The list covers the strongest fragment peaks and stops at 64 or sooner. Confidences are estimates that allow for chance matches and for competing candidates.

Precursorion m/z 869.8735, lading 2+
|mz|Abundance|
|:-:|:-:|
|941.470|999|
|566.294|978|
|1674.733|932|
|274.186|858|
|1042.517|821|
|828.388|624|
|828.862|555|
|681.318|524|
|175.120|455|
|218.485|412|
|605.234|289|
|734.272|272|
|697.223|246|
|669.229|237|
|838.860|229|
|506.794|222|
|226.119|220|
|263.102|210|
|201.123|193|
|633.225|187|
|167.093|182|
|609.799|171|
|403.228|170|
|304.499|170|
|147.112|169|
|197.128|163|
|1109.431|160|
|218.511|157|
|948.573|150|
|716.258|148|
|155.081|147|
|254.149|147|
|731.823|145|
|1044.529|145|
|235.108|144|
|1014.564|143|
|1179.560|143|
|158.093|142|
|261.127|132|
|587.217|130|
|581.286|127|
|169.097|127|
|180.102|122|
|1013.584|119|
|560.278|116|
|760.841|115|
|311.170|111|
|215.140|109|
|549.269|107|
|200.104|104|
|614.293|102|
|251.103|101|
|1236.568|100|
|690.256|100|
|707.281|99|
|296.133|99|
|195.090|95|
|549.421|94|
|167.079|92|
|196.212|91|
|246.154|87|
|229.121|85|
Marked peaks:
175.120: y(1) +R
274.186: y(2) +V
403.228: y(3) +E
566.294: y(4) +Y
681.318: y(5) +D
828.388: y(6) +F
941.470: y(7) +L
1042.517: y(8) +T
697.223: b(6)
158.093: y(1)-NH3
549.269: y(4)-NH3
581.286: y(9)-H2O^2+
609.799: y(10)-H2O^2+
633.225: b(6)-CH4SO
734.272: b(7)-CH4SO
669.229: a(6)
197.128: int(TL-H2O)
215.140: int(TL)
235.108: int(FD-CO)
263.102: int(FD)
296.133: int(GHT)
Putative peptide: [-17.0265]-QM[+15.9949]EDGHTLFDYEVR (99%)
PTMs: cyclisation to pyroglutamate on the N-terminus and oxidation on M2
Formula: C75H107N19O27S
Calculated mass: 1737.7305 Da
Precursor error: +1.1 ppm
Bonds covered: 8 of 13
Species: Homo sapiens
Precursor neutral mass: 1737.732 Da
Order taken from the database: Q1-H6

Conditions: The sample was prepared from Homo sapiens. The study tests a T2A self-cleaving peptide and a non-cleavable mutant as matched controls for TurboID proximity labeling, so that the protein of interest is present in both experimental and control setups. It is applied to find interactors of the glucocorticoid receptor and the SARS-CoV-2 nucleocapsid and NSP7 proteins in doxycycline-inducible human cells. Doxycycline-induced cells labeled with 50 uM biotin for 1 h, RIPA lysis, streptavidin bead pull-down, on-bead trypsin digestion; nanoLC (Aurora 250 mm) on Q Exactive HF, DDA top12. Conditions of this sample: material: cells; extract: streptavidin pull-down of biotinylated proteins. Protease for the digest: trypsin. Instrument = Q Exactive HF. Fragments with a clear isotope pattern were recalculated as singly charged ions.